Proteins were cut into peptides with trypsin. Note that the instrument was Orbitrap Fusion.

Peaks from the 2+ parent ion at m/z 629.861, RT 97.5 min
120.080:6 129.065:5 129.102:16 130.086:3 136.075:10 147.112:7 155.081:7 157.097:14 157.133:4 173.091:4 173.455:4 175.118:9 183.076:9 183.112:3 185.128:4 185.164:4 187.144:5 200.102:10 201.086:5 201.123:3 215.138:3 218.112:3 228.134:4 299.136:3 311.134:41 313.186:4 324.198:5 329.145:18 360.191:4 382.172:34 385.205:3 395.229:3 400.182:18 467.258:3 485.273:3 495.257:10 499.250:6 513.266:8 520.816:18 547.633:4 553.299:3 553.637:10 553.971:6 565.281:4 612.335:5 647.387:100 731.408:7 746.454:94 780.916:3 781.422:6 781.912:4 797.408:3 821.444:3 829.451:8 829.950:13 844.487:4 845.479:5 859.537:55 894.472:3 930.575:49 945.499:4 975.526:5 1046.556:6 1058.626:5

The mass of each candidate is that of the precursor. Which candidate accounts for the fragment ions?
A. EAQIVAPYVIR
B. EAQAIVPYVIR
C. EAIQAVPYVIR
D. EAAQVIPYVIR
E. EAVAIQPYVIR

B, that is, EAQAIVPYVIR. The b and y ions that match come to 8 for A, 12 for B, 8 for C, 9 for D and 6 for E.

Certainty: 0.99
Annotation: 175.118 is y_1 +R, 647.387 is y_5, 324.198 is y_5++, 746.454 is y_6 +V, 859.537 is y_7 +I, 930.575 is y_8 +A, 1058.626 is y_9 +Q, 201.086 is b_2 +EA, 329.145 is b_3 +Q, 400.182 is b_4 +A, 513.266 is b_5 +I, 612.335 is b_6 +V, 183.076 is b_2-H2O, 311.134 is b_3-H2O, 382.172 is b_4-H2O, 495.257 is b_5-H2O, 173.091 is a_2, 485.273 is a_5, 157.133 is AI-CO internal, 185.128 is AI internal, 200.102 is AQ internal, 313.186 is QAI internal, 360.191 is VPY internal, 136.075 is Imm-Y